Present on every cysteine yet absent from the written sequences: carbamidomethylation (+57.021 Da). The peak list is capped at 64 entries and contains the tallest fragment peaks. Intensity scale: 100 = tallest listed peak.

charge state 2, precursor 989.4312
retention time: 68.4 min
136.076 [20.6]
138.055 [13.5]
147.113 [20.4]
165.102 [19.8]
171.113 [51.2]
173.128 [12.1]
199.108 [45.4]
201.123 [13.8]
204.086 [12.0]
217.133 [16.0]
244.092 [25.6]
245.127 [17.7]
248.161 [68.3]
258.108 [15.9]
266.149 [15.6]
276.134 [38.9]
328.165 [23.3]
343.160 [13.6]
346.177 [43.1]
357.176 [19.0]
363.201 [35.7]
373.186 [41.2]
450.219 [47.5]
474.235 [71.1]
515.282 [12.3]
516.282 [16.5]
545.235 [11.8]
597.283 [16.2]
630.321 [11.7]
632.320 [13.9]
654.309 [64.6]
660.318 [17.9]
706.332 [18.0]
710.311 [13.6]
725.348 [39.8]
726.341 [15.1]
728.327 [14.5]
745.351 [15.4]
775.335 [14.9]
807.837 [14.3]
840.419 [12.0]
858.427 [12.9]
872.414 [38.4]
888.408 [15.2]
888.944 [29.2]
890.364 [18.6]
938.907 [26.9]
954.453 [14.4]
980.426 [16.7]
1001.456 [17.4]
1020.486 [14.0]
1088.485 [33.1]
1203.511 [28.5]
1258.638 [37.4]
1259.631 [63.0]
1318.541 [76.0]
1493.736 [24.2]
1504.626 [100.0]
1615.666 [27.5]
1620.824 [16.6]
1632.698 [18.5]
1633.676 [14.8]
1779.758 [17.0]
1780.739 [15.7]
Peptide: TPFQWDDSEFAGFSDTK
Certainty: secure
Other possibilities: none
Modifications: none; Elemental formula: C90H120N20O31; Monoisotopic mass: 1976.8428 Da; Error: +2.5 ppm; Explained intensity: 64%; Bonds covered: 16 of 16; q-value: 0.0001; Source protein: alpha-glucosidase (PSYICH_LOCUS2102, A0A9P0CI95); Species: Psylliodes chrysocephalus; Neutral mass: 1976.848 Da; Residues whose order the peaks leave open: none
Marked peaks:
136.076 [20.6] (?)
138.055 [13.5] (?)
147.113 [20.4] (y1)
165.102 [19.8] (?)
171.113 [51.2] (a2)
173.128 [12.1] (?)
199.108 [45.4] (b2)
201.123 [13.8] (?)
204.086 [12.0] (?)
217.133 [16.0] (internal-PF-CO)
244.092 [25.6] (?)
245.127 [17.7] (internal-PF)
248.161 [68.3] (y2)
258.108 [15.9] (?)
266.149 [15.6] (?)
276.134 [38.9] (internal-FQ)
328.165 [23.3] (b3-H2O)
343.160 [13.6] (?)
346.177 [43.1] (b3)
357.176 [19.0] (?)
363.201 [35.7] (?)
373.186 [41.2] (internal-PFQ)
450.219 [47.5] (y4)
474.235 [71.1] (b4)
515.282 [12.3] (?)
516.282 [16.5] (?)
545.235 [11.8] (?)
597.283 [16.2] (y5)
630.321 [11.7] (?)
632.320 [13.9] (a5)
654.309 [64.6] (y6)
660.318 [17.9] (b5)
706.332 [18.0] (?)
710.311 [13.6] (?)
725.348 [39.8] (y7)
726.341 [15.1] (?)
728.327 [14.5] (?)
745.351 [15.4] (?)
775.335 [14.9] (b6)
807.837 [14.3] (y14-H2O++)
840.419 [12.0] (?)
858.427 [12.9] (?)
872.414 [38.4] (y8)
888.408 [15.2] (?)
888.944 [29.2] (?)
890.364 [18.6] (b7)
938.907 [26.9] (y16++)
954.453 [14.4] (?)
980.426 [16.7] (precursor-H2O++)
1001.456 [17.4] (y9)
1020.486 [14.0] (?)
1088.485 [33.1] (y10)
1203.511 [28.5] (y11)
1258.638 [37.4] (?)
1259.631 [63.0] (?)
1318.541 [76.0] (y12)
1493.736 [24.2] (?)
1504.626 [100.0] (y13)
1615.666 [27.5] (b14)
1620.824 [16.6] (?)
1632.698 [18.5] (y14)
1633.676 [14.8] (?)
1779.758 [17.0] (y15)
1780.739 [15.7] (?)

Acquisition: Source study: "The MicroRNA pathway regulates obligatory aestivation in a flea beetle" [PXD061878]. Source species: Psylliodes chrysocephalus. Conditions of this sample: material: whole body, adult females (pool of 4). The digest was prepared with trypsin. Instrument: Q Exactive, HCD.